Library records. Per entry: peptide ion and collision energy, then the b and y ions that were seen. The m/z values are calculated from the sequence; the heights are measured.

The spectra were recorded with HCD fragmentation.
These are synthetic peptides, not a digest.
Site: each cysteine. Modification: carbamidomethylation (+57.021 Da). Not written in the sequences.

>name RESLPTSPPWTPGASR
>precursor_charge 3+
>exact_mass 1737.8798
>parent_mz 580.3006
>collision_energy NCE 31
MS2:
(175.119,0.020) y1
(244.135,0.120) y5^2+
(294.659,0.020) y6^2+
(390.210,0.050) y4
(434.730,0.020) b8^2+
(436.225,0.160) y8^2+
(483.256,0.020) b9^2+
(484.751,1.000) y9^2+
(486.267,0.220) b4
(487.262,0.490) y5
(528.267,0.020) y10^2+
(588.310,0.180) y6
(627.317,0.020) y12^2+
(684.367,0.120) b6
(727.375,0.100) y14^2+
(771.400,0.620) b7
(774.389,0.160) y7
(871.442,0.560) y8
(968.495,0.090) y9
(1055.527,0.020) y10
(1151.584,0.020) b10
(1252.632,0.020) b11
END

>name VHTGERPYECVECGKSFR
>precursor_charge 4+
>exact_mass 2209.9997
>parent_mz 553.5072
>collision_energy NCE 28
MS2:
(175.119,0.028) y1
(237.135,0.352) b2
(338.182,0.042) b3
(377.687,0.070) y6^2+
(409.219,0.056) y3
(442.208,0.014) y7^2+
(524.246,0.253) b5
(535.257,0.028) b9^2+
(563.261,0.014) y13^3+
(571.758,0.014) y9^2+
(594.336,0.070) y5
(606.275,0.014) y14^3+
(615.272,0.028) b10^2+
(625.282,0.169) y15^3+
(636.279,0.014) y10^2+
(658.965,1.000) y16^3+
(664.806,0.014) b11^2+
(704.651,0.056) y17^3+
(729.328,0.028) b12^2+
(754.366,0.070) y6
(766.337,0.028) y12^2+
(883.409,0.056) y7
END

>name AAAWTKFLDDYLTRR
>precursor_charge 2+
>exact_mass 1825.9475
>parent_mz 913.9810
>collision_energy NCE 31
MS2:
(143.081,0.070) b2
(175.119,0.820) y1
(214.119,0.150) b3
(331.220,0.050) y2
(400.198,0.200) b4
(432.268,0.060) y3
(501.246,0.200) b5
(545.352,0.030) y4
(599.814,0.060) y9^2+
(629.341,0.080) b6
(663.862,0.200) y10^2+
(708.415,1.000) y5
(714.386,0.240) y11^2+
(776.409,0.280) b7
(807.425,0.270) y12^2+
(823.442,0.920) y6
(826.925,0.060) b14^2+
(842.944,0.210) y13^2+
(878.462,0.090) y14^2+
(889.493,0.140) b8
(938.469,0.140) y7
(1004.520,0.540) b9
(1051.553,0.080) y8
(1119.547,0.390) b10
(1198.621,0.140) y9
(1326.716,0.070) y10
(1427.764,0.060) y11
(1652.843,0.150) b14
END

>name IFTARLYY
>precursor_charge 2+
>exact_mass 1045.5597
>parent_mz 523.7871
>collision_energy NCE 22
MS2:
(182.081,0.130) y1
(261.160,0.340) b2
(345.145,0.040) y2
(362.207,0.030) b3
(393.711,0.010) y6^2+
(433.245,0.040) b4
(467.245,0.040) y7^2+
(589.346,0.020) b5
(614.330,0.030) y4
(685.367,0.090) y5
(702.430,0.070) b6
(786.414,1.000) y6
(865.493,0.170) b7
(933.483,0.220) y7
END

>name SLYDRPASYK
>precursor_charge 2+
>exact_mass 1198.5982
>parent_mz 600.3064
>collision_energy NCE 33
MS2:
(147.113,0.500) y1
(201.123,0.230) b2
(310.176,0.180) y2
(361.203,0.080) y6^2+
(397.208,0.070) y3
(500.248,0.220) y8^2+
(556.790,0.170) y9^2+
(565.298,0.140) y5
(635.315,0.140) b5
(721.399,0.210) y6
(803.405,0.090) b7
(836.426,0.340) y7
(890.437,0.390) b8
(999.489,1.000) y8
(1053.500,0.180) b9
END

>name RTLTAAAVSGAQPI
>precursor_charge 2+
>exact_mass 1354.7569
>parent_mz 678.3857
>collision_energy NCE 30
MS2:
(132.102,0.030) y1
(229.155,1.000) y2
(343.203,0.050) b7^2+
(357.213,0.020) y3
(392.737,0.080) b8^2+
(436.253,0.020) b9^2+
(464.764,0.010) b10^2+
(500.283,0.020) b11^2+
(543.325,0.030) b5
(612.838,0.010) b13^2+
(614.362,0.040) b6
(685.399,0.110) b7
(784.468,0.130) b8
(871.500,0.050) b9
(928.521,0.060) b10
(999.558,0.110) b11
(1127.617,0.570) b12
END

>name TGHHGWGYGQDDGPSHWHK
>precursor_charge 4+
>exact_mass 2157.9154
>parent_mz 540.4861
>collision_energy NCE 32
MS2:
(147.113,0.550) y1
(159.076,0.140) b2
(245.611,0.050) b5^2+
(284.172,0.360) y2
(296.135,0.210) b3
(338.651,0.210) b6^2+
(367.162,0.440) b7^2+
(396.201,0.190) y6^2+
(424.712,0.910) y7^2+
(433.194,0.100) b4
(448.694,0.370) b8^2+
(470.251,0.300) y3
(477.204,0.090) b9^2+
(482.225,0.270) y8^2+
(490.216,0.230) b5
(539.739,0.710) y9^2+
(541.234,0.190) b10^2+
(598.747,0.170) b11^2+
(607.310,0.220) y4
(632.279,1.000) y11^2+
(656.260,0.180) b12^2+
(667.623,0.080) y17^3+
(676.295,0.310) b6
(684.771,0.090) b13^2+
(694.342,0.200) y5
(713.810,0.220) y12^2+
(733.316,0.740) b7
(742.321,0.410) y13^2+
(791.395,0.100) y6
(848.416,0.430) y7
(896.380,0.200) b8
(963.443,0.080) y8
(1078.470,0.230) y9
END

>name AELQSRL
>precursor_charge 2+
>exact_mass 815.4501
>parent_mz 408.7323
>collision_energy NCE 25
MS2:
(132.102,0.020) y1
(201.087,0.560) b2
(252.150,0.020) y4^2+
(288.203,0.030) y2
(308.692,0.240) y5^2+
(314.171,0.060) b3
(343.185,0.010) b6^2+
(373.214,0.010) y6^2+
(375.235,0.270) y3
(503.294,0.530) y4
(616.378,1.000) y5
(685.363,0.020) b6
(745.420,0.080) y6
END

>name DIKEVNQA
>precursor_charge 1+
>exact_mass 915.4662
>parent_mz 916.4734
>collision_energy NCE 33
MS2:
(229.118,0.080) b2
(332.156,0.100) y3
(357.213,0.470) b3
(486.256,1.000) b4
(585.324,0.830) b5
(688.362,0.300) y6
(699.367,0.150) b6
(827.426,0.170) b7
END

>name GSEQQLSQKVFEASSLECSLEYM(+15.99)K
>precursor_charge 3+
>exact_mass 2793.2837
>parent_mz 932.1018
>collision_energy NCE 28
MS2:
(147.113,0.300) y1
(294.148,0.370) y2
(402.162,0.230) b4
(457.212,0.730) y3
(530.221,0.200) b5
(586.254,0.620) y4
(643.305,0.390) b6
(681.338,0.160) b12^2+
(699.338,0.280) y5
(716.857,0.220) b13^2+
(786.370,0.650) y6
(858.395,0.250) b8
(946.401,0.860) y7
(1075.443,1.000) y8
(1085.559,0.470) b10
(1133.042,0.130) y19^2+
(1188.527,0.370) y9
(1232.627,0.300) b11
(1275.560,0.390) y10
(1361.670,0.150) b12
(1362.592,0.580) y11
(1433.629,0.200) y12
(1562.671,0.140) y13
(1719.855,0.210) b16
END

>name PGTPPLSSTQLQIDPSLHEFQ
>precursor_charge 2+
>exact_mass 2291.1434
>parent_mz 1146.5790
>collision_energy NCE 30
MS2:
(147.076,0.060) y1
(155.081,0.080) b2
(256.129,0.110) b3
(294.145,0.030) y2
(353.182,0.040) b4
(423.187,0.020) y3
(450.235,0.010) b5
(560.246,0.440) y4
(563.319,0.120) b6
(650.351,0.090) b7
(673.330,0.070) y5
(737.383,0.040) b8
(760.362,0.040) y6
(838.430,0.030) b9
(857.415,1.000) y7
(935.489,0.070) b18^2+
(966.489,0.070) b10
(970.492,0.020) y17^2+
(972.442,0.250) y8
(1000.010,0.130) b19^2+
(1019.018,0.540) y18^2+
(1069.542,0.030) y19^2+
(1073.544,0.050) b20^2+
(1079.573,0.090) b11
(1085.526,0.080) y9
(1207.632,0.060) b12
(1213.585,0.060) y10
(1320.716,0.060) b13
(1326.669,0.080) y11
(1435.743,0.260) b14
(1454.727,0.020) y12
(1555.775,0.030) y13
(1642.807,0.050) y14
(1732.912,0.030) b17
END

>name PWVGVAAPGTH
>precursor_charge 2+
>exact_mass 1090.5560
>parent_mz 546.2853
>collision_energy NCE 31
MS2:
(156.077,0.510) y1
(257.124,0.040) y2
(284.139,1.000) b2
(314.146,0.030) y3
(383.208,0.200) b3
(411.199,0.930) y4
(440.229,0.120) b4
(482.236,0.210) y5
(497.759,0.020) y10^2+
(539.298,0.070) b5
(553.273,0.200) y6
(610.335,0.040) b6
(652.341,0.060) y7
(681.372,0.040) b7
(709.363,0.440) y8
(808.431,0.390) y9
(994.510,0.070) y10
END

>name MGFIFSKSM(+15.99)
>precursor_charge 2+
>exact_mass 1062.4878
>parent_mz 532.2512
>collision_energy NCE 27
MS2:
(166.053,0.050) y1
(189.069,0.170) b2
(253.085,0.050) y2
(308.144,0.050) y5^2+
(336.138,0.580) b3
(364.686,0.020) y6^2+
(381.180,0.090) y3
(438.220,0.030) y7^2+
(449.222,0.060) b4
(468.212,0.290) y4
(596.290,0.010) b5
(615.281,1.000) y5
(728.365,0.370) y6
(875.433,0.070) y7
(898.449,0.020) b8
(932.455,0.200) y8
END

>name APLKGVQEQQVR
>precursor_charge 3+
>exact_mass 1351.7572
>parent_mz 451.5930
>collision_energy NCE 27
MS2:
(169.097,0.185) b2
(175.119,0.185) y1
(265.656,0.019) y4^2+
(274.187,0.204) y2
(282.181,0.019) b3
(347.716,0.056) b7^2+
(394.206,0.019) y6^2+
(402.246,0.574) y3
(412.237,0.093) b8^2+
(476.267,0.056) b9^2+
(530.305,0.556) y4
(536.299,0.463) y9^2+
(566.366,0.111) b6
(592.841,1.000) y10^2+
(641.367,0.889) y11^2+
(659.347,0.519) y5
(694.425,0.130) b7
(787.406,0.111) y6
(823.467,0.093) b8
(943.496,0.259) y8
END